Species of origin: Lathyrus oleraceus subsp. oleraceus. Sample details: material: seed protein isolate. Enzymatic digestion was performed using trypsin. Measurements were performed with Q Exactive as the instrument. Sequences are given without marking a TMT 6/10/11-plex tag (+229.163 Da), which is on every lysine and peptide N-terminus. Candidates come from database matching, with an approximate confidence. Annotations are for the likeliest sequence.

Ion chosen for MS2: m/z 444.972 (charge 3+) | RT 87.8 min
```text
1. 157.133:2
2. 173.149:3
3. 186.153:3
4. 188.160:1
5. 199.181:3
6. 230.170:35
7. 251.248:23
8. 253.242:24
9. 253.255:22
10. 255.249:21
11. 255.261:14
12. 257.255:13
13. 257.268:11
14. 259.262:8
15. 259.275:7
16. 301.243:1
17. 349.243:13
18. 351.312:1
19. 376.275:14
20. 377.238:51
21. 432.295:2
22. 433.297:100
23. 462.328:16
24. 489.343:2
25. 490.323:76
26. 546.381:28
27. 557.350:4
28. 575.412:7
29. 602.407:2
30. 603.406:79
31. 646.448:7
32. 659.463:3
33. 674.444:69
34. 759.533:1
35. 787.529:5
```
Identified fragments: 376.275 is y1 +K | 433.297 is y2 +G | 546.381 is y3 +L | 659.463 is y4 +L | 377.238 is b1 +F | 490.323 is b2 +I | 603.406 is b3 +L | 674.444 is b4 +A | 787.529 is b5 +L | 349.243 is a1 | 462.328 is a2 | 575.412 is a3 | 646.448 is a4 | 759.533 is a5 | 230.170 is cleaved tag
Candidate: FILALLGK
Assignment confidence: confident
Also possible: -
Formula: C60[13C]8H115N11[15N]2O13
Monoisotopic mass: 1331.8946 Da
Bonds covered: 7 of 7
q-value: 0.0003
Source protein: Annexin (KIW84_056064, A0A9D4WX61)
Position in protein: 306-313
Species: Pisum sativum
Residues whose order the peaks leave open: none